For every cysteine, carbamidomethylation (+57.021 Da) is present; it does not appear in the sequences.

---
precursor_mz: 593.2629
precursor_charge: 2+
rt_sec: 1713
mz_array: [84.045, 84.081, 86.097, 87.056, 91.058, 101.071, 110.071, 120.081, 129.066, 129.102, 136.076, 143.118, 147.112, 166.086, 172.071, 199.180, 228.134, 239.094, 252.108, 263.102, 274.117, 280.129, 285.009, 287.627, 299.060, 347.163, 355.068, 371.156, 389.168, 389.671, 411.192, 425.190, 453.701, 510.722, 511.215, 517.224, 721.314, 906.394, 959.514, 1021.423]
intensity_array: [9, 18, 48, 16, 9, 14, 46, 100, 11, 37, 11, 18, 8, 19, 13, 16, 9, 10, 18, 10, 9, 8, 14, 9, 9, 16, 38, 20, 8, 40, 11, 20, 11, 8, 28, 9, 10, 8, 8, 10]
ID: HNHQGFGAGNF
Estimated confidence: almost certain
Runners-up: none
Modifications: none
Chemical formula: C52H68N18O15
Calculated mass: 1184.5112 Da
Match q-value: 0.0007
Precursor neutral mass: 1184.511 Da
Fragment matches:
y1	166.086
y2	280.129
b2	252.108
b3	389.168
b4	517.224
b5(2+)	287.627
b6	721.314
b7(2+)	389.671
b8(2+)	425.190
b9	906.394
b9(2+)	453.701
b10(2+)	510.722
y2-NH3	263.102
b3-H2O	371.156
internal GA	129.066
internal GN	172.071
imm. Q-NH3	84.045
imm. N	87.056
imm. Q	101.071
imm. H	110.071
imm. F	120.081

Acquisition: Sample details: material: liver. The proteins underwent trypsin digestion. How were the ions fragmented? By HCD.